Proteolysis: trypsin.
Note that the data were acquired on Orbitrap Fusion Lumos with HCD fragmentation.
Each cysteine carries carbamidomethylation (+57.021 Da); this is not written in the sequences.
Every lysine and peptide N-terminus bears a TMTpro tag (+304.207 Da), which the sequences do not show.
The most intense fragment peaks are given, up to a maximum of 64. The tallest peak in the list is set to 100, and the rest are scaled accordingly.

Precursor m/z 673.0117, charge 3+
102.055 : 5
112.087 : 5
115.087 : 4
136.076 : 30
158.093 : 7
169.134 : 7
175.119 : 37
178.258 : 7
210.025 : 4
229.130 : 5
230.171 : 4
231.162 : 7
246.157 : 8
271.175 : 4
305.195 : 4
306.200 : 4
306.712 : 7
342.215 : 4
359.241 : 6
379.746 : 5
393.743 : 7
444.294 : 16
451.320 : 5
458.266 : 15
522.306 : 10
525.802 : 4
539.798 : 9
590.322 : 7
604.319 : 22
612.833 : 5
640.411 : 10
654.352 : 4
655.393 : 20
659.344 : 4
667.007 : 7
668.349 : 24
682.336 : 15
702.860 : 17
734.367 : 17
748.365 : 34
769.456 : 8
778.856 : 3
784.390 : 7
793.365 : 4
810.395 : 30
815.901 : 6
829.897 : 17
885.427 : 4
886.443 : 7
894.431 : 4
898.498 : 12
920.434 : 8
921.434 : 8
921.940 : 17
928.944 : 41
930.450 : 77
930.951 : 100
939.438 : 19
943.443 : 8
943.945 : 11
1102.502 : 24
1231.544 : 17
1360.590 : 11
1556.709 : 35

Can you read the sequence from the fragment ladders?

The neutral mass of the precursor (m/z 673.0117, 3+) is 2016.013 Da.

From the C-terminus, the y series, with water plus one proton (19.018) as its origin:
y1 175.119: +156.101 = R
y2 246.157: +71.038 = A
y3 359.241: +113.084 = L/I
y4 522.306: +163.065 = Y
y5 682.336: +160.030 = C(+57.02)
y6 810.395: +128.059 = Q
y7 939.438: +129.043 = E
y8 1102.502: +163.064 = Y
y9 1231.544: +129.042 = E
y10 1360.590: +129.046 = E
y12 1556.709: +196.119 = tentatively P + V, order unknown
Last y ion to MH+: 460.31 = R with the terminal +304.21

Result: R<196.119>EEYEQCYLAR, incomplete where a mass is shown. Each L may be isoleucine.

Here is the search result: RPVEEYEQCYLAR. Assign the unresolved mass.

196.119: PV, 196.121 by calculation
The whole peptide comes to 2016.006 Da, against 2016.013 measured.

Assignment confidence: secure
Annotated peaks: 175.119 y1 | 246.157 y2 | 359.241 y3 | 522.306 y4 | 682.336 y5 | 810.395 y6 | 939.438 y7 | 1102.502 y8 | 1231.544 y9 | 1360.590 y10 | 1556.709 y12 | 778.856 y12(2+) | 231.162 b1(2+) | 393.743 b4(2+) | 458.266 b5(2+) | 539.798 b6(2+) | 604.319 b7(2+) | 668.349 b8(2+) | 748.365 b9(2+) | 829.897 b10(2+) | 886.443 b11(2+) | 158.093 y1-NH3 | 229.130 y2-NH3 | 342.215 y3-NH3 | 793.365 y6-NH3 | 921.434 y7-H2O | 271.175 b2-NH3(2+) | 640.411 b3-NH3 | 769.456 b4-NH3 | 898.498 b5-NH3 | 659.344 b8-H2O(2+) | 667.007 precursor-H2O(3+) | 102.055 immonium E | 112.087 immonium R-NH3 | 136.076 immonium Y